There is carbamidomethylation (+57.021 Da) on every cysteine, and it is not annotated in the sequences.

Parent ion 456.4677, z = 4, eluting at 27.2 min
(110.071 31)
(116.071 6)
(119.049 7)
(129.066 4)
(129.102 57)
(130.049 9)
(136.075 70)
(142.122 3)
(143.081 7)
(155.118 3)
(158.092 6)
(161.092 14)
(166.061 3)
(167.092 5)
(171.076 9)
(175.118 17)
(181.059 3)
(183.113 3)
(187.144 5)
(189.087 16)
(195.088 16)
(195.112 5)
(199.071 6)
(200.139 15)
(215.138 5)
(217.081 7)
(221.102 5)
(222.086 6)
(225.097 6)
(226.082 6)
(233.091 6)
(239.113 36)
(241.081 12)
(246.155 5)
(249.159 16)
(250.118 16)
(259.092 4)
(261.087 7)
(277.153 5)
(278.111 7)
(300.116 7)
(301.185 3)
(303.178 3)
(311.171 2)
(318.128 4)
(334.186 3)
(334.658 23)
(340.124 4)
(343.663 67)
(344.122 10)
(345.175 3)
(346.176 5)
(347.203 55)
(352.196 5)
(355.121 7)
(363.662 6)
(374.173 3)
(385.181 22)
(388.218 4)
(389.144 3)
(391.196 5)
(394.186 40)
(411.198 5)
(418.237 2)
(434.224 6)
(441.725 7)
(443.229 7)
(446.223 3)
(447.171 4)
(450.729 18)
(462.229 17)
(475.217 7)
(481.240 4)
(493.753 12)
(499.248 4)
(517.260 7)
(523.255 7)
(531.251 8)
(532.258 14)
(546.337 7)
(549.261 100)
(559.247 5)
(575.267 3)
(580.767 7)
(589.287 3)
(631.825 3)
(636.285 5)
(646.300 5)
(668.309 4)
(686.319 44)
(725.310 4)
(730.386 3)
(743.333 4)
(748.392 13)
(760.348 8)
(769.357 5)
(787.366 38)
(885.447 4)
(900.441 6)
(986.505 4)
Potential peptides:
1) (+43.01)-RTSEENYLTHSDTAR (90%)
Molecular formula: C73H115N25O30
Monoisotopic mass: 1821.8242 Da
Mass error: +9.6 ppm
Matched intensity: 69%
Bond coverage: 10 of 14
Protein's organism: Homo sapiens
Order not fixed by the main ion series: R1-E5
Assigned peaks:
* 110.071 = imm. H
* 136.075 = imm. Y
* 158.092 = y1-NH3
* 161.092 = int(TS-CO)
* 171.076 = int(TS-H2O)
* 175.118 = y1
* 187.144 = int(LT-CO)
* 189.087 = int(TS)
* 199.071 = int(SE-H2O)
* 215.138 = int(LT)
* 217.081 = int(SE)
* 221.102 = int(TH-H2O)
* 225.097 = int(HS)
* 239.113 = int(TH)
* 241.081 = int(EE-H2O)
* 246.155 = y2
* 249.159 = int(YL-CO)
* 250.118 = b4-H2O++
* 259.092 = int(EE)
* 277.153 = int(YL)
* 278.111 = int(NY)
* 300.116 = int(TSE-H2O)
* 318.128 = int(TSE)
* 334.186 = int(LTH-H2O)
* 334.658 = y6-H2O++
* 340.124 = int(HSD)
* 343.663 = y6++
* 347.203 = y3
* 352.196 = int(LTH)
* 385.181 = y7-H2O++
* 391.196 = int(NYL)
* 394.186 = y7++
* 441.725 = y8-H2O++
* 447.171 = int(TSEE)
* 450.729 = y8++
* 462.229 = y4
* 523.255 = y9-H2O++
* 531.251 = y5-H2O
* 532.258 = y9++
* 549.261 = y5
* 580.767 = y10-NH3++
* 589.287 = y10++
* 668.309 = y6-H2O
* 686.319 = y6
* 769.357 = y7-H2O
* 787.366 = y7

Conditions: Sample: Homo sapiens. Fragmentation by HCD.